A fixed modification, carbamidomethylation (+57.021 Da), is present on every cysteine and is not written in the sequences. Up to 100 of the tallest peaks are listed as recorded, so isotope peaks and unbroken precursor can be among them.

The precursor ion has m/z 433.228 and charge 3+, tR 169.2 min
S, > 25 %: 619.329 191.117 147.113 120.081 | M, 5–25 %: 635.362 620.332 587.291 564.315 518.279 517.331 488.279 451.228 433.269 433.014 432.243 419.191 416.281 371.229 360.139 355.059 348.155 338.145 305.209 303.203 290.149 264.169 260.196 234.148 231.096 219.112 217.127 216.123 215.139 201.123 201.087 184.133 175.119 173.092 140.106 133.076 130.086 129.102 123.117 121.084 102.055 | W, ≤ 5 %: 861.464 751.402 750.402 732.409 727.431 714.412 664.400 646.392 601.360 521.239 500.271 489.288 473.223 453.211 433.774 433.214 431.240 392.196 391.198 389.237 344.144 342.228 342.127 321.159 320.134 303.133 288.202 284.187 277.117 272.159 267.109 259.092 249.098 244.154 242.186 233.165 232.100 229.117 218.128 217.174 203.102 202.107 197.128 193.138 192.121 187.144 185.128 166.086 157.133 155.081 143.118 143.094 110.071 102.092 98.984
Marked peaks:
- E immonium, 102.055
- F immonium, 120.081
- F immonium isotope, 121.084
- y1-H2O, 129.102
- y1-NH3, 130.086
- y1, 147.113
- a2, 191.117
- a2 isotope, 192.121
- b2, 219.112
- y2-H2O, 242.186
- y2, 260.196
- b3, 290.149
- int(TEE-H2O), 342.127
- int(FAE), 348.155
- int(TEE), 360.139
- y3-H2O, 371.229
- y3, 389.237
- a4, 391.198
- b4, 419.191
- y7-H2O 2+, 431.240
- int(LTEE), 473.223
- y4-H2O, 500.271
- y4, 518.279
- y5, 619.329
- y5 isotope, 620.332
- y6, 732.409
- y7-H2O, 861.464
Ranked matches:
- AFAEFLTEEIK (near certain, 99%)
Modified residues: none | Elemental formula: C61H92N12O19 | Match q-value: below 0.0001 | Taxon: Danio rerio | Order not shown by the fragments: A1-F2
Likely co-fragmented peptide: EHALLAFTLGVK (3+, m/z 433.59): b2 267.109, y3 303.203, b3 338.145, b4 451.228, y5 517.331, b5 564.315, y6 664.400

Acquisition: Source organism: Danio rerio. Proteomics of whole brain homogenates from zebrafish larvae carrying the gabra1 sa43718 nonsense allele compared with wildtype siblings. Pools of nine brains per genotype with two biological replicates were analysed to find proteins with abnormal expression after loss of gabra1 function. Sample conditions: material: whole brain homogenate. Digestion was done with trypsin. Measured on Q Exactive.